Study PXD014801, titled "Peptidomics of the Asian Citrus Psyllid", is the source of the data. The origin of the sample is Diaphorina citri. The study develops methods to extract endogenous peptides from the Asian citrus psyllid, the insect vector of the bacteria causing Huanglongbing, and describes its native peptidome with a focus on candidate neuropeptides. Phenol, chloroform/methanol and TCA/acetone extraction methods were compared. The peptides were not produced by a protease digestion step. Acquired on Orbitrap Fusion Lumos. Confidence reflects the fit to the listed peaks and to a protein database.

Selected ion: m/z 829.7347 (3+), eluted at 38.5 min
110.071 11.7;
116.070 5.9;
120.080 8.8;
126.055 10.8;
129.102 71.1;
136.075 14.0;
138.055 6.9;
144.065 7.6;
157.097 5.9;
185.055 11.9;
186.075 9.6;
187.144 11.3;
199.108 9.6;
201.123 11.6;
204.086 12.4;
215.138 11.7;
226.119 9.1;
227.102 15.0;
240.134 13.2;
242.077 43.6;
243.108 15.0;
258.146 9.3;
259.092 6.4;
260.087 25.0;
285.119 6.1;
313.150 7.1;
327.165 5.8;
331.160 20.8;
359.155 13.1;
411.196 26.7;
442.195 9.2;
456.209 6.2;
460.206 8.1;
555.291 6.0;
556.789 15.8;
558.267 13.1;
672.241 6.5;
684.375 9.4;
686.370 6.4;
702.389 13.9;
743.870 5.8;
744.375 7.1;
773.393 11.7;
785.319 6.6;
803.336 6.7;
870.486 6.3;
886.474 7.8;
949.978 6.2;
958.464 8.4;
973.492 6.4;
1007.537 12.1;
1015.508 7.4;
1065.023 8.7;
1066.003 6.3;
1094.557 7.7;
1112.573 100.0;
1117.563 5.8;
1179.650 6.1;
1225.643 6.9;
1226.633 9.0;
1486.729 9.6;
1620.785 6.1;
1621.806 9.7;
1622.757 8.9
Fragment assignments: {"243.108": "y2", "411.196": "y4", "558.267": "y5", "686.370": "y6", "773.393": "y7", "886.474": "y8", "1015.508": "y9", "1112.573": "y10", "556.789": "y10²⁺", "1225.643": "y11", "1065.023": "y19²⁺", "260.087": "b3", "359.155": "b4", "460.206": "b5", "1094.557": "y10-H2O", "185.055": "b2-H2O", "242.077": "b3-H2O", "442.195": "b5-H2O", "331.160": "a4", "129.102": "int(GV-CO)", "157.097": "int(GV)", "187.144": "int(TL-CO)", "199.108": "int(PE-CO)", "201.123": "int(VT)", "215.138": "int(TL)", "227.102": "int(PE)", "240.134": "int(GVT-H2O)", "258.146": "int(GVT)", "259.092": "int(EE)", "110.071": "H immonium", "120.080": "F immonium"}
Suggested sequence: DSGVTLEEESNTIPELSKFPAHS
How sure: 99%
PTMs: none; Precursor mass error: +0.4 ppm; Matched intensity: 67%; Taxon: Diaphorina citri; Measured neutral mass: 2486.182 Da; Stretches of unproven order: D1-G3, L6-T12, P20-A21, H22-S23